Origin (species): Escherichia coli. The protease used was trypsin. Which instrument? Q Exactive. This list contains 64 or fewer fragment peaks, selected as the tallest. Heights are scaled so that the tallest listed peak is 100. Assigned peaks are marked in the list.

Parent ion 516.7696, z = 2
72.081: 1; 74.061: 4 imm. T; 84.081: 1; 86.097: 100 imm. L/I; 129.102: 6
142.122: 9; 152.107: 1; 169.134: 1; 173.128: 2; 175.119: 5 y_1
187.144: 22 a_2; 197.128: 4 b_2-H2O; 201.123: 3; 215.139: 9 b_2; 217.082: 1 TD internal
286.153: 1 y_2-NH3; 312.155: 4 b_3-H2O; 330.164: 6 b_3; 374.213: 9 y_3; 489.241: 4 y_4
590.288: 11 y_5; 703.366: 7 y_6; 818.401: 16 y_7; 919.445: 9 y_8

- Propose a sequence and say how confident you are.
  ITDLTDAQR - secure

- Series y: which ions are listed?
  y1, y3, y4, y5, y6, y7 and y8.

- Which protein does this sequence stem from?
  Galactose-1-phosphate uridylyltransferase (galT, P09148), residues 244 to 252.

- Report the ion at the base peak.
  The ion observed at m/z 86.097 is imm. L/I. It represents the immonium ion of leucine or isoleucine.